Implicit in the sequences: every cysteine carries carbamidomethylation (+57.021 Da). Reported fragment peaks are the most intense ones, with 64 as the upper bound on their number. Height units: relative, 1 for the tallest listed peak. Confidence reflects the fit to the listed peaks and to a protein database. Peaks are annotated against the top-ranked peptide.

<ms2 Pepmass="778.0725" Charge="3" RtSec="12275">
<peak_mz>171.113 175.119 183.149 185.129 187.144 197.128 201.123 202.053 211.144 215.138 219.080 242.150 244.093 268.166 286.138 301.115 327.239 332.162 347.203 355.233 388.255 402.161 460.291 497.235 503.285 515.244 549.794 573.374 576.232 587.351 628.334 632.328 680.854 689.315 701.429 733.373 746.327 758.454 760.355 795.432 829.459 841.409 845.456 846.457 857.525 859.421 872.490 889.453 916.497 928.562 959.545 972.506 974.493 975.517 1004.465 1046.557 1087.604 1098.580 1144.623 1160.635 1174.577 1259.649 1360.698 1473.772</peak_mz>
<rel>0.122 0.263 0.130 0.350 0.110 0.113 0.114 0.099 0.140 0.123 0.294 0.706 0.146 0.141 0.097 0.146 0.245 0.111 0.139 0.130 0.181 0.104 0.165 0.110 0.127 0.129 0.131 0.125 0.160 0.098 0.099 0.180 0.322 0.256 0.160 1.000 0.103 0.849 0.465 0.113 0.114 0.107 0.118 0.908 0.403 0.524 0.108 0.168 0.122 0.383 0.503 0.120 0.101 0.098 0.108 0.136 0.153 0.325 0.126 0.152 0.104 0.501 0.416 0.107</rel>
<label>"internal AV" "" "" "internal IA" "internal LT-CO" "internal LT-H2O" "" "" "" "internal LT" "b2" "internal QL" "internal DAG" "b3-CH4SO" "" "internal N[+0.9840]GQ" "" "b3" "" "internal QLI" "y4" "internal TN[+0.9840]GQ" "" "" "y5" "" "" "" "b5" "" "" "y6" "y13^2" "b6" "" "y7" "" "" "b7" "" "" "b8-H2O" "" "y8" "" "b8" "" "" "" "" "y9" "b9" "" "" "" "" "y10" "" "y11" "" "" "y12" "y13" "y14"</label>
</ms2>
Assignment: AM[+15.9949]LEDIAVLTN[+0.9840]GQLITEDAGLK - secure
Mods: oxidation on M2 and deamidation on N11
Calculated monoisotopic mass: 2331.1879 Da
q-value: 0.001
Measured neutral mass: 2331.196 Da
Order taken from the database: A1-M2, E4-D5, A19-K22

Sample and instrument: Proteolysis was carried out with trypsin. Note that the data were acquired on Q Exactive with HCD fragmentation.